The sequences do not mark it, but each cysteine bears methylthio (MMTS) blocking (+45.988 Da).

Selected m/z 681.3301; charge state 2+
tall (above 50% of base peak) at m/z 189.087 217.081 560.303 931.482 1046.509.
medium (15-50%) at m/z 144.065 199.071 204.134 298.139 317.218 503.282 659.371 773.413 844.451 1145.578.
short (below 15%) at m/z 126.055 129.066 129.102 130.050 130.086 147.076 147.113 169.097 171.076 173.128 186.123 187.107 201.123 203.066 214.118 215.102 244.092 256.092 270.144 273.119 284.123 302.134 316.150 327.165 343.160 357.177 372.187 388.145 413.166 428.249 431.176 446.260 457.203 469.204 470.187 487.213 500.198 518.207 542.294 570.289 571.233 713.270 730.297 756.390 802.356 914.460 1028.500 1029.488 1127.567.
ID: DTVDSANVGGELGK - 99%
Modified residues: none | Formula: C55H92N16O24 | Precursor error: -1.0 ppm | Bond coverage: 12 of 13
Fragment matches: y1-H2O 129.10; y1-NH3 130.09; y1 147.11; int. TV-CO 173.13; y2-H2O 186.12; y2-NH3 187.11; a2 189.09; b2-H2O 199.07; int. TV 201.12; int. DS 203.07; y2 204.13; int. NV 214.12; int. VD 215.10; b2 217.08; int. GGE 244.09; int. SAN 273.12; int. VDS-H2O 284.12; b3-H2O 298.14; int. VDS 302.13; b3 316.15; y3 317.22; int. VGGE 343.16; int. GGEL 357.18; int. SANV 372.19; int. DSAN 388.15; b4-H2O 413.17; y4-H2O 428.25; b4 431.18; y4 446.26; b5-H2O 500.20; y5 503.28; b5 518.21; y6-H2O 542.29; y6 560.30; b6-H2O 571.23; y7 659.37; y8-NH3 756.39; y8 773.41; b8 802.36; y9 844.45; y10-NH3 914.46; y10 931.48; y11-H2O 1028.50; y11-NH3 1029.49; y11 1046.51; y12-H2O 1127.57; y12 1145.58

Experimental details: Source species: Marchantia polymorpha. The proteins were cleaved with trypsin. The fragmentation method was HCD, and the measurements were made on Orbitrap Exploris 480.